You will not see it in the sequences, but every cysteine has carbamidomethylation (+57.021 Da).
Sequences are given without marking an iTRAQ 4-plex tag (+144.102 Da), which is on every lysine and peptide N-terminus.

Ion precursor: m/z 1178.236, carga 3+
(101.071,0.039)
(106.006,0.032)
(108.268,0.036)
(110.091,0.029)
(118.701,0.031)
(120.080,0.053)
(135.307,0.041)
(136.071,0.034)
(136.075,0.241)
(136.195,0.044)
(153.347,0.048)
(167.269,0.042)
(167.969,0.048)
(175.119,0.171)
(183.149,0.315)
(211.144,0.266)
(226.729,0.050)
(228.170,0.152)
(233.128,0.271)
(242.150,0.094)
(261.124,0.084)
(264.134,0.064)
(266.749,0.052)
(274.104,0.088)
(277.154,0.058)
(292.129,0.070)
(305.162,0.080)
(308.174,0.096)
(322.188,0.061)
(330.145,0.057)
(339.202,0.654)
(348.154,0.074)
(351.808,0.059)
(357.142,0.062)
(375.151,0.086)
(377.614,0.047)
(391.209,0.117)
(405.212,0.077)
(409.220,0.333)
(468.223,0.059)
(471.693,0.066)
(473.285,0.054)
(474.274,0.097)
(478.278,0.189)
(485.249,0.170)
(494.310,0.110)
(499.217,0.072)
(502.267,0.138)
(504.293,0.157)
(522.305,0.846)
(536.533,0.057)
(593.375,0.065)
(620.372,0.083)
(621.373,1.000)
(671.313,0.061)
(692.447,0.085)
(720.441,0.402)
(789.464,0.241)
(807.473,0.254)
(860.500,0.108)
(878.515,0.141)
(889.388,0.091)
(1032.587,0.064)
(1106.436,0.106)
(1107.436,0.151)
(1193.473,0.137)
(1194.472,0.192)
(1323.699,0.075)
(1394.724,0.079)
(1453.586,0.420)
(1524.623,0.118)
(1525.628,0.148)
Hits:
1) YTIVVSATASDAAPLQYLAPYSGCSMGEYFR	confident
Backbone bonds with an ion: 18 of 30
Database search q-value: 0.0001
Source protein: ATP synthase F(1) complex subunit alpha, mitochondrial (Atp5f1a, Q03265)
Residues: 271-301
Observed mass: 3531.686 Da
Order not fixed by the main ion series: T8-A12, P14-L18, P20-Y21, G23-C24, S25-M26, G27-E28
Peak annotations: 101.071 is Q immonium, 120.080 is F immonium, 136.075 is Y immonium, 175.119 is y1, 183.149 is int PL-CO, 211.144 is int PL, 233.128 is int PY-CO, 242.150 is int LQ, 261.124 is int PY, 264.134 is int QY-CO, 274.104 is int ASD, 277.154 is int YL, 292.129 is int QY, 305.162 is y2-NH3, 308.174 is b1, 322.188 is y2, 330.145 is int PYS-H2O, 339.202 is int PLQ, 348.154 is int PYS, 375.151 is int TASD, 391.209 is b2-H2O, 405.212 is int LQY, 409.220 is b2, 468.223 is y3-NH3, 485.249 is y3, 494.310 is a3, 502.267 is int PLQY, 504.293 is b3-H2O, 522.305 is b3, 593.375 is a4, 621.373 is b4, 671.313 is y5, 692.447 is a5, 720.441 is b5, 789.464 is b6-H2O, 807.473 is b6, 860.500 is b7-H2O, 878.515 is b7, 889.388 is y7, 1032.587 is b9-H2O, 1106.436 is y9, 1193.473 is y10, 1194.472 is y10 isotope, 1323.699 is b12, 1394.724 is b13, 1453.586 is y12, 1524.623 is y13, 1525.628 is y13 isotope

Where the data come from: Source species: Mus musculus. Sample conditions: material: sperm; itraq mix: Cmtm4 knockout and wild type. The sample was digested using trypsin. Spectra were acquired on Q Exactive.